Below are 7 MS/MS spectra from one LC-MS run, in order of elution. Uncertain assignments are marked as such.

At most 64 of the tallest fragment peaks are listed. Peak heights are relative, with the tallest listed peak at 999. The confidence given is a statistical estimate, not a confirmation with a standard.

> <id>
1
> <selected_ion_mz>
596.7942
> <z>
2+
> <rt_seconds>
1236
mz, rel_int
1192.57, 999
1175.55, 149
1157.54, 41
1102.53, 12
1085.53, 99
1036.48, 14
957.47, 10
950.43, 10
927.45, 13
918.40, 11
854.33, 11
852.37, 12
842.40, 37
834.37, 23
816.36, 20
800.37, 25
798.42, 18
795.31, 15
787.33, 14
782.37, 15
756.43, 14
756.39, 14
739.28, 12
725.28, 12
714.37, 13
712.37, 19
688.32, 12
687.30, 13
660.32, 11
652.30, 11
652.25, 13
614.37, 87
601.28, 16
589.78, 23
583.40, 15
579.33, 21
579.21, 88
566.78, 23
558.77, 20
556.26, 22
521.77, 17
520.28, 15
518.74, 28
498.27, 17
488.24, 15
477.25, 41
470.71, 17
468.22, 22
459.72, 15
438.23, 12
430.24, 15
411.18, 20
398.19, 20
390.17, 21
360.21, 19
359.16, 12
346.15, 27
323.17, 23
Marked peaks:
614.37 → y5+
477.25 → y8++ +HSD
579.21 → b5+
498.27 → y4-NH3+
712.37 → y6-NH3+
798.42 → y7-H2O+
816.36 → b7-H2O+
Sequences that fit:
1. [Gln->pyro-Glu]-QQHSDVRPSR - 35%

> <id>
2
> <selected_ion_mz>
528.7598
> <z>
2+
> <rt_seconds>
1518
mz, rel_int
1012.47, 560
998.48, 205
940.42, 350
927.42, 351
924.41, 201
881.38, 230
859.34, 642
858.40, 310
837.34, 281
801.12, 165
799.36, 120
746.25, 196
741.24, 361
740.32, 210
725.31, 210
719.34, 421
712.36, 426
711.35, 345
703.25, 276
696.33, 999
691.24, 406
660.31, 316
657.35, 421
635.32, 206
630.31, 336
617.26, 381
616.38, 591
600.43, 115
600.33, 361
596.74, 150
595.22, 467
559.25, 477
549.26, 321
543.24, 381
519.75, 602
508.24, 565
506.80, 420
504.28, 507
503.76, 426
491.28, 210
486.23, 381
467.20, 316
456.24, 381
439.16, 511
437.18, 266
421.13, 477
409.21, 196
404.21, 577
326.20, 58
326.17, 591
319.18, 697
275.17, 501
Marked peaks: no assignments
Sequences that fit: no peptide assigned

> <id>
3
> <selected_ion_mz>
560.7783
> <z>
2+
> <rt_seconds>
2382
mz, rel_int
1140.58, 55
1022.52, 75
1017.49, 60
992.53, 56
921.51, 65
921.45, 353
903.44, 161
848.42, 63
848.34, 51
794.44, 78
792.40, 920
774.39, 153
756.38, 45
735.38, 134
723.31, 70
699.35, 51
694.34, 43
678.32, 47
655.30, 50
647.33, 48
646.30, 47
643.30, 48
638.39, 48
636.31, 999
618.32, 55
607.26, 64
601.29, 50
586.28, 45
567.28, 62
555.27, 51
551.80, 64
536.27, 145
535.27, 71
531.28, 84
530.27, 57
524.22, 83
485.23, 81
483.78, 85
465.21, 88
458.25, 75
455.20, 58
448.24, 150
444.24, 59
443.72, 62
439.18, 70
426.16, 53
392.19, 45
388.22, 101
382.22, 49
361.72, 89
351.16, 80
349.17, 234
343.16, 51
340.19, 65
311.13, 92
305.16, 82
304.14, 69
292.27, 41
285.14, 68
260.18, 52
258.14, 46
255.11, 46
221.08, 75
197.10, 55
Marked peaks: no assignments
Sequences that fit: no reliable match

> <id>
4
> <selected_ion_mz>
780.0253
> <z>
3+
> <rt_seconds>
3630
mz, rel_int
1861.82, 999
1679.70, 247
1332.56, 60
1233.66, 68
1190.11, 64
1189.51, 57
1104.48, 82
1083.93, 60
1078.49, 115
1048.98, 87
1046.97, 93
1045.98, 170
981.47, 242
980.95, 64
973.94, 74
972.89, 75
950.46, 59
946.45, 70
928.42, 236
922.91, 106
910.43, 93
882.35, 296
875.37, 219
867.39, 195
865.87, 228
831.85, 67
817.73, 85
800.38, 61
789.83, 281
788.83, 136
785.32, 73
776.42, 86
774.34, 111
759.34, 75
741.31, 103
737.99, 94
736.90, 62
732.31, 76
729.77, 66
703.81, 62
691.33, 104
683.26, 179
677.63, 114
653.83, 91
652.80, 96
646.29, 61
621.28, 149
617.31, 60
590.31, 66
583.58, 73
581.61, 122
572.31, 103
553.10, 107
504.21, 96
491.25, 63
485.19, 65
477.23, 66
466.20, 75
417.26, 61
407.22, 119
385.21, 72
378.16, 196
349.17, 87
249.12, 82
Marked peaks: no assignments
Sequences that fit: no confident match

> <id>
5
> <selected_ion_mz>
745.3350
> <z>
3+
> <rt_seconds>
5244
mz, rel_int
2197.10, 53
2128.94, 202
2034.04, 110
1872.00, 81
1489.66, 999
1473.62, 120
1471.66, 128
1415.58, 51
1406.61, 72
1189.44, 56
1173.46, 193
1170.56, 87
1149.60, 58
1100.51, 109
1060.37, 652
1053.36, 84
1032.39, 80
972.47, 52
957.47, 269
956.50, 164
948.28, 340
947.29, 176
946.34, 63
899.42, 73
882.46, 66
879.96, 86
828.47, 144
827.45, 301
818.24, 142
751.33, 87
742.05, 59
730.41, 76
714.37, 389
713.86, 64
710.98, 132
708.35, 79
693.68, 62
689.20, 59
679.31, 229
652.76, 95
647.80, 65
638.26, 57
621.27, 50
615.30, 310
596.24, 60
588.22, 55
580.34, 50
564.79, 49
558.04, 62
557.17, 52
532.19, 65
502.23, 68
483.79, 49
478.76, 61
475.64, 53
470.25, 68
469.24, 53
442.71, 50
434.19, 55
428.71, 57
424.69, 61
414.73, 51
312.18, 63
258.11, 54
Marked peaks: no assignments
Sequences that fit: unassigned

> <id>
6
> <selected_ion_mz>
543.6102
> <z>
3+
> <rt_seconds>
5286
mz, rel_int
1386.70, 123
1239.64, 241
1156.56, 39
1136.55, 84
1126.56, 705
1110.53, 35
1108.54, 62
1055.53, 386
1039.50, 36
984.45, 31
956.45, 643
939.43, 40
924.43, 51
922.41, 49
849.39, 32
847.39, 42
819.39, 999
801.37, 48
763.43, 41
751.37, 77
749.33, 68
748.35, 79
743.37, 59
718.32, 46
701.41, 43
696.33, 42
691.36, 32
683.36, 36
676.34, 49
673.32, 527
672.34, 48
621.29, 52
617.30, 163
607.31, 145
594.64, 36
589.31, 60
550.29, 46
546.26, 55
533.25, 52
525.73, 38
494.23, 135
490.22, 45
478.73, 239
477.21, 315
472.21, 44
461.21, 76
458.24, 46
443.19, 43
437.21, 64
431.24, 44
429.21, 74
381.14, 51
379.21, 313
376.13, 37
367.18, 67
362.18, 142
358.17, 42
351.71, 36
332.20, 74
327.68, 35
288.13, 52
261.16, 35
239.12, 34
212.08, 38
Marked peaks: no assignments
Sequences that fit: unidentified

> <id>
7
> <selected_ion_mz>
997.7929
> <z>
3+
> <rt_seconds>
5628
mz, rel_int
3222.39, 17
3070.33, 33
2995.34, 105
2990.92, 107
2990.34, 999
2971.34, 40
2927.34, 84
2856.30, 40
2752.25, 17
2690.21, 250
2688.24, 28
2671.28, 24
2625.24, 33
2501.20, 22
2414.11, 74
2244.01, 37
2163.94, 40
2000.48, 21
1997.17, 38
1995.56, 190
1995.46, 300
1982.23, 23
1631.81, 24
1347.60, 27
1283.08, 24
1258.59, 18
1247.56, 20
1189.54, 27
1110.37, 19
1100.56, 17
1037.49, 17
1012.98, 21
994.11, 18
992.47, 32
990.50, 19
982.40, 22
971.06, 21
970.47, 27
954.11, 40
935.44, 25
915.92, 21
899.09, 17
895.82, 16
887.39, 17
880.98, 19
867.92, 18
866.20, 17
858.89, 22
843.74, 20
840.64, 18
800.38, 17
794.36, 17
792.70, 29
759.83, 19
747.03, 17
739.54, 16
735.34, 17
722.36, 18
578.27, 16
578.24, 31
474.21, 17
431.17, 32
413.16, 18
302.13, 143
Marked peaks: no assignments
Sequences that fit: unassigned

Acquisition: The sample was taken from Escherichia coli. Tryptic digest of E. coli proteins, SCX StageTip fractionation, LC-MS/MS on timsTOF Pro with trapped ion mobility. Sample conditions: run type: fraction series; extract: tryptic digest, SCX StageTip fractionation; fraction: SCX fraction 1. The enzyme used for digestion was trypsin. For these measurements the instrument was timsTOF Pro.